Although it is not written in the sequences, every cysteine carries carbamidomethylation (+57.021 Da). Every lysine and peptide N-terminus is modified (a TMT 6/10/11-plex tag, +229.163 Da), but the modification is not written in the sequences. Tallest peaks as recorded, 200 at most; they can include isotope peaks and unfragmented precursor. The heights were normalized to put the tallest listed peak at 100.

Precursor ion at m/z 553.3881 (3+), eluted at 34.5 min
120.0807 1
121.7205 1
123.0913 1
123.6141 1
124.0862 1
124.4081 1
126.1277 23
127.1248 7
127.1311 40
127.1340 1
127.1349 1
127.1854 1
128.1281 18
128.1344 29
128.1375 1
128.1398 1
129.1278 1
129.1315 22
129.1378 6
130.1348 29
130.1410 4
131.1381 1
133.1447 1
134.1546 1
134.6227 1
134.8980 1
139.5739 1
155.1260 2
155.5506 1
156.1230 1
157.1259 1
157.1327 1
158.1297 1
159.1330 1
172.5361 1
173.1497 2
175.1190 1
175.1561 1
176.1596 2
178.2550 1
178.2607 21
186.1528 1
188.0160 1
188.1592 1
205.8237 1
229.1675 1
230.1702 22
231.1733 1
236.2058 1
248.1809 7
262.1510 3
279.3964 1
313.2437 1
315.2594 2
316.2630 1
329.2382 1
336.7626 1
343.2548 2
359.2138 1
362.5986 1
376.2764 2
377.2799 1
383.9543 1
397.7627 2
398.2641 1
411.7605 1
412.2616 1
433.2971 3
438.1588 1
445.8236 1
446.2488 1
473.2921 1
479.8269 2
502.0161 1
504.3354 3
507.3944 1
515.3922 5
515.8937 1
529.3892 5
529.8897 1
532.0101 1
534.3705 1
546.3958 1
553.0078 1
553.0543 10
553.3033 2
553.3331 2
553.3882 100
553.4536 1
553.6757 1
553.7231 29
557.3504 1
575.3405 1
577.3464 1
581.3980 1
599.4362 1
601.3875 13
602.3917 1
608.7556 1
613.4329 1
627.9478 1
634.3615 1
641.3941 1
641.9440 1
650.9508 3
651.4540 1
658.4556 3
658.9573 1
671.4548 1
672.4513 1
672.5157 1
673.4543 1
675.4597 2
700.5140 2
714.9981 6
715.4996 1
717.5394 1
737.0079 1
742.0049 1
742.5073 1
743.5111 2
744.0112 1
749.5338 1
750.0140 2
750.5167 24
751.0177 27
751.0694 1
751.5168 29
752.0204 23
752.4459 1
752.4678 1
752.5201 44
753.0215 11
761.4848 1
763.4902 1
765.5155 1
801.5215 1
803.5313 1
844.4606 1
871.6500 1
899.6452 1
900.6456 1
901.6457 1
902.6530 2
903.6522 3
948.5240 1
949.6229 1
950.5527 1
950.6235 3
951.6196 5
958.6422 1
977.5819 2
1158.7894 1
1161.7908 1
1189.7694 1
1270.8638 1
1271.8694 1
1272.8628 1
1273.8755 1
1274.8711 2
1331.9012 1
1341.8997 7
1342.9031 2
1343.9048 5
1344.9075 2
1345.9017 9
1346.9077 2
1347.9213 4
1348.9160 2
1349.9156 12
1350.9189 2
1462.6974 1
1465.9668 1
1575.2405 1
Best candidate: LKKPAGK (0.90)
Matched intensity: 51%
Backbone bonds with an ion: 6 of 6
Precursor neutral mass: 1657.142 Da
Marked peaks: 376.2764 y1 | 433.2971 y2 | 504.3354 y3 | 601.3875 y4 | 958.6422 y5 | 479.8269 y5^2 | 658.4556 y6^2 | 343.2548 b1 | 700.5140 b2 | 529.3892 b3^2 | 613.4329 b5^2 | 641.9440 b6^2 | 315.2594 a1 | 672.5157 a2 | 553.3882 p^3 | 230.1702 whole tag | 126.1277 reporter ion | 127.1248 reporter ion | 127.1311 reporter ion | 127.1340 reporter ion | 127.1349 reporter ion | 128.1281 reporter ion | 128.1344 reporter ion | 128.1375 reporter ion | 128.1398 reporter ion | 129.1278 reporter ion | 129.1315 reporter ion | 129.1378 reporter ion | 130.1348 reporter ion | 130.1410 reporter ion | 131.1381 reporter ion | 231.1733 whole tag isotope | 316.2630 a1 isotope | 377.2799 y1 isotope | 529.8897 b3^2 isotope | 553.7231 p^3 isotope | 602.3917 y4 isotope | 658.9573 y6^2 isotope

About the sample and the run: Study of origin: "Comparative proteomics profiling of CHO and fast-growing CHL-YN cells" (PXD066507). The sample analysed here came from Cricetulus griseus. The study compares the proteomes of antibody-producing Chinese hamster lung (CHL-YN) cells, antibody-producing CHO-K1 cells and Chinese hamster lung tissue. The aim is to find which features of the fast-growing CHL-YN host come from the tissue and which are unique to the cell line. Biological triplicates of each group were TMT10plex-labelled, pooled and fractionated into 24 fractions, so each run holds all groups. Digested with trypsin. Fragmentation by HCD; spectra measured on Orbitrap Fusion Lumos.